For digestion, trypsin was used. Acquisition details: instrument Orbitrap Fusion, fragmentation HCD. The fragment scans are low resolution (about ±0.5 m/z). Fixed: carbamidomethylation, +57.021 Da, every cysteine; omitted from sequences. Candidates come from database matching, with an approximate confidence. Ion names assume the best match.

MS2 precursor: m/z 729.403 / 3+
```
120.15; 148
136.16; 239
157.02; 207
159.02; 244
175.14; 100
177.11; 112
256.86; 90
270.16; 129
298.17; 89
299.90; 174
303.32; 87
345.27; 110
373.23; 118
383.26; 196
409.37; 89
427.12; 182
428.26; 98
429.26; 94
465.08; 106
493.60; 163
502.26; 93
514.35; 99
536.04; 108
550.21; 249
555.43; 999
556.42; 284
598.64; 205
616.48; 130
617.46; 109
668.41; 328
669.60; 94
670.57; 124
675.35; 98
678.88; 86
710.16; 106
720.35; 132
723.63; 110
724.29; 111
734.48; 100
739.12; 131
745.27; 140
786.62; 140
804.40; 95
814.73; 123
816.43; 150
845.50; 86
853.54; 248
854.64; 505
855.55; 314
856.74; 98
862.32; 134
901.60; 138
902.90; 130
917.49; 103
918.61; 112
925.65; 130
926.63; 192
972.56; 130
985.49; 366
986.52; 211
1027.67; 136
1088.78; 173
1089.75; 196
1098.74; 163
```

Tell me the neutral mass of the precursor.
First m/z − 1.00728, then × 3: 2185.187 Da.

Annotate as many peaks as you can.
y1 +R (175.14); y3 +GL (345.27); y5 +PL (555.43); y6 +L (668.41); y7 +W (854.64); y8 +A (925.65); y9 +Y (1088.78); b4 (373.23); b7 +RQE (786.62); b9 2+ +AA (465.08); b10 +G (985.49); b10 2+ (493.60); b11 +I (1098.74); b11 2+ (550.21); b15 2+ (816.43); p-H2O 3+ (723.63); Imm-Y (136.16); Imm-W (159.02); y5 isotope (556.42); y6 isotope (669.60); y7 isotope (855.55); b10 isotope (986.52)

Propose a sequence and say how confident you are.
AGMIRQEAAGIYAWLPLGLR
Assignment confidence: near certain, 99%

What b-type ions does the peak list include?
b4, b7, b9, b10, b11 and b15.

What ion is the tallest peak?
Identity of m/z 555.43: y5 - the last 5 residues (PLGLR), charge 1+.

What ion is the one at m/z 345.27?
m/z 345.27 is assigned as y3, that is, the last 3 residues (GLR), charge 1+.

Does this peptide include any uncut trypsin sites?
1: after R5.